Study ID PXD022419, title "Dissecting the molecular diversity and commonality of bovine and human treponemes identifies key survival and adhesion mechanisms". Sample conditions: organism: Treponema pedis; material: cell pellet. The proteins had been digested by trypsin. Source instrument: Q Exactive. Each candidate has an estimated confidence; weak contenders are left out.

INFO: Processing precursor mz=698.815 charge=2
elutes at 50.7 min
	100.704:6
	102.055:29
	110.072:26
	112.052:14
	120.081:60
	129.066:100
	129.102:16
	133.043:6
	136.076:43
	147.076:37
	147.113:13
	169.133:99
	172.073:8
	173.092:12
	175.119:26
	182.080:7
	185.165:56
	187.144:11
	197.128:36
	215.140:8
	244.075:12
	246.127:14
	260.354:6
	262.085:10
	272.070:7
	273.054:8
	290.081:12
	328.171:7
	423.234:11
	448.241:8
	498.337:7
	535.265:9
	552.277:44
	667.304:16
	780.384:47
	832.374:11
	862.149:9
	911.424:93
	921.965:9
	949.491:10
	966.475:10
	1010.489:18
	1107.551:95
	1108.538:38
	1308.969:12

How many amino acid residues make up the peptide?
Residues: 11.

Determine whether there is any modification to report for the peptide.
The answer is yes: carbamidomethylation on C2.

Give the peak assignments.
y1 175.119
y3 423.234
y4 552.277
y5 667.304
y6 780.384
y7 911.424
y8 1010.489
y9 1107.551
b2 290.081
b2-H2O 272.070
a1 102.055
a2 262.085
internal-PV-CO 169.133
internal-PV 197.128
imm. F 120.081
imm. C(cam) 133.043

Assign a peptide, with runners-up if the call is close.
EC[+57.0215]PVMLDEFTR
Estimated confidence: 99%

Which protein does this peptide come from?
Lipoprotein (TPE_0454, S5ZSA0, Treponema pedis), residues 53 to 63.